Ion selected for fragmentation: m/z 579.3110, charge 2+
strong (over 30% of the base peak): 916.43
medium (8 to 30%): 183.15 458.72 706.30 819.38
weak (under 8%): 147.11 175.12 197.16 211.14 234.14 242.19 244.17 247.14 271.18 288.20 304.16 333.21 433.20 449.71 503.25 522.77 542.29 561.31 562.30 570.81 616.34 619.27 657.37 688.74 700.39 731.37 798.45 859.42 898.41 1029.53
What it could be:
* LKPLSADEER, 99%
Modifications: none
Chemical formula: C49H84N14O18
Precursor error: -1.2 ppm
Backbone bonds with an ion: 7 of 9
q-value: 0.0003
Observed mass: 1156.607 Da
Peak labels: 175.12 -> y1, 183.15 -> int PL-CO, 211.14 -> int PL, 242.19 -> b2, 304.16 -> y2, 433.20 -> y3, 449.71 -> y8-H2O²⁺, 458.72 -> y8²⁺, 619.27 -> y5, 706.30 -> y6, 819.38 -> y7, 916.43 -> y8

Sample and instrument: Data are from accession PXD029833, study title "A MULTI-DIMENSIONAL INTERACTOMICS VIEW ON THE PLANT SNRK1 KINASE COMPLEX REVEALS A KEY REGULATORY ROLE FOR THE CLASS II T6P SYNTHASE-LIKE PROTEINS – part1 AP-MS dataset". In terms of species, the sample is from Arabidopsis thaliana. For digestion, trypsin was used.